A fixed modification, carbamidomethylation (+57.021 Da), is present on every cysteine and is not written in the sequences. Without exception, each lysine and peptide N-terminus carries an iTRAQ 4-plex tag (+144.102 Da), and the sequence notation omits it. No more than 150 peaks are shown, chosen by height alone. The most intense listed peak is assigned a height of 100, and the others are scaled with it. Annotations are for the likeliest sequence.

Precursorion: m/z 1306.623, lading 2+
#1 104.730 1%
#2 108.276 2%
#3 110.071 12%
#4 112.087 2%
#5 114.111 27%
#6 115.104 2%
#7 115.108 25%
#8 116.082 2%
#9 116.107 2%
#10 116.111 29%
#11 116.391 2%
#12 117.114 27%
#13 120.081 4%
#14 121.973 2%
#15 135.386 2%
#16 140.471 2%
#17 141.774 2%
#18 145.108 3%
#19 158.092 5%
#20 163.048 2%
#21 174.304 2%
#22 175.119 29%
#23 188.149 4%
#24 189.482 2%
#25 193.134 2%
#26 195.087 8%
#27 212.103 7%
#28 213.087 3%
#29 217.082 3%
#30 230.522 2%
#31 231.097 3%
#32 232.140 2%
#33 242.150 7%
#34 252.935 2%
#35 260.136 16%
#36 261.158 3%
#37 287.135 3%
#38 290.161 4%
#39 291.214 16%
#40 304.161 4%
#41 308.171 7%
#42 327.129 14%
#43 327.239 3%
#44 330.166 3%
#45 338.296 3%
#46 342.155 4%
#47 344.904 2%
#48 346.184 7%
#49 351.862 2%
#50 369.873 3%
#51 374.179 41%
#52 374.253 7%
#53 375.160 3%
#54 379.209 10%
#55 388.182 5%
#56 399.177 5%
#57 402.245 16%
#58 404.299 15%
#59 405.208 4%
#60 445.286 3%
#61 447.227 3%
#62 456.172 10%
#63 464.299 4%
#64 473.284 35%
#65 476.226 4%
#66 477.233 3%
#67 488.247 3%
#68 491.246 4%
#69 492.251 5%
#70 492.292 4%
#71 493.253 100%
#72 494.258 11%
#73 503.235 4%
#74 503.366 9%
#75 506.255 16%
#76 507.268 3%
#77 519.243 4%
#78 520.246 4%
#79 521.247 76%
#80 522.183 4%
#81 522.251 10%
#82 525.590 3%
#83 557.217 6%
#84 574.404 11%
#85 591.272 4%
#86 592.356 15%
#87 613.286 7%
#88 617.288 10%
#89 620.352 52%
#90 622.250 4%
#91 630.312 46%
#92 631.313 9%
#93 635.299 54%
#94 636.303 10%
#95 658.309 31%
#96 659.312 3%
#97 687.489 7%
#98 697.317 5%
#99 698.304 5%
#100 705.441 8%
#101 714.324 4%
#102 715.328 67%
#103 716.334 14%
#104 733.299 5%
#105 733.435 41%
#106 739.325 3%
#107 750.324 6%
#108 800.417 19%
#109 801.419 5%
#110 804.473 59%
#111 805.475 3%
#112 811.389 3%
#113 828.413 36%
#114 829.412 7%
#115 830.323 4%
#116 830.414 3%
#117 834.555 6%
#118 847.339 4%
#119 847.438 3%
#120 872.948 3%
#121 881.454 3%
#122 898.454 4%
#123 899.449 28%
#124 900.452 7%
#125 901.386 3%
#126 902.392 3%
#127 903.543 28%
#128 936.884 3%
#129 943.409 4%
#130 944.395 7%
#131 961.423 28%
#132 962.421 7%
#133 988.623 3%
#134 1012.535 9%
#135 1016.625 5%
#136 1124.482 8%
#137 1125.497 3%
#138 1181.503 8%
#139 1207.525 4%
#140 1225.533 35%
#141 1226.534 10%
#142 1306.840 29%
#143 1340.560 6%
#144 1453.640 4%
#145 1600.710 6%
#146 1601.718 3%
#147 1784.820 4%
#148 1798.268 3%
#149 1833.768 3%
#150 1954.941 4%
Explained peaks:
- y1 +R, 175.119
- y2 +E, 304.161
- y3 +T, 405.208
- y4 +T, 506.255
- y5 +E, 635.299
- y6 +D, 750.324
- y8 +PN, 961.423
- y9 +Y, 1124.482
- y10 +T, 1225.533
- y11 +D, 1340.560
- y12 +L, 1453.640
- y13 +F, 1600.710
- y15 +AI, 1784.820
- y17 +GL, 1954.941
- b1 +D, 260.136
- b2 +N, 374.179
- b3 +F, 521.247
- b4 +H, 658.309
- b5 +G, 715.328
- b6 +L, 828.413
- b7 +A, 899.449
- b8 +I, 1012.535
- y1-NH3, 158.092
- y2-NH3, 287.135
- y3-NH3, 388.182
- y4-H2O, 488.247
- y5-H2O, 617.288
- y6-NH3, 733.299
- y7-NH3, 847.339
- y8-H2O, 943.409
- y8-NH3, 944.395
- y10-H2O, 1207.525
- b3-H2O, 503.235
- b5-H2O, 697.317
- b5-NH3, 698.304
- b6-NH3, 811.389
- a1, 232.140
- a2, 346.184
- a3, 493.253
- a4, 630.312
- a6, 800.417
- int. HG, 195.087
- int. PN, 212.103
- int. ET-H2O, 213.087
- int. DT, 217.082
- int. ET, 231.097
- int. GLA, 242.150
- int. IF, 261.158
- int. HGL, 308.171
- int. PND, 327.129
- int. LDT, 330.166
- int. FHG, 342.155
- int. HGLA, 379.209
- int. NFH, 399.177
- int. PNDE, 456.172
- int. FLDT, 477.233
- int. PNDET, 557.217
- imm H, 110.071
- imm R-NH3, 112.087
- imm F, 120.081
- intact tag, 145.108
- reporter, 114.111
- reporter, 115.104
- reporter, 115.108
- reporter, 116.107
- reporter, 116.111
- reporter, 117.114
- a3 iso1, 494.258
- b3 iso1, 522.251
- a4 iso1, 631.313
- y5 iso1, 636.303
- b4 iso1, 659.312
- b5 iso1, 716.334
- a6 iso1, 801.419
- b6 iso1, 829.412
- b6 iso2, 830.414
- b7 iso1, 900.452
- y8 iso1, 962.421
- y10 iso1, 1226.534
- y13 iso1, 1601.718
Ranking:
1) DNFHGLAIFLDTYPNDETTER - 99%
PTMs: only the fixed ones
Monoisotopic mass: 2611.2312 Da
Bonds covered: 19 of 20
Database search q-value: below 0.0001
Protein's organism: Mus musculus
Neutral mass: 2611.231 Da

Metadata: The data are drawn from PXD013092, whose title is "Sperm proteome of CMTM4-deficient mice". Origin (species): Mus musculus. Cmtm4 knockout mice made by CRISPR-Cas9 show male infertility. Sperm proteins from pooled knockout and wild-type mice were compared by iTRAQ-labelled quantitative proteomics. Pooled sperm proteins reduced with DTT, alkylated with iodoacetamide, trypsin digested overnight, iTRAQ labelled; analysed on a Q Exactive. Recorded for this sample: material: sperm; itraq mix: Cmtm4 knockout and wild type. The proteins underwent trypsin digestion. MS instrument: Q Exactive.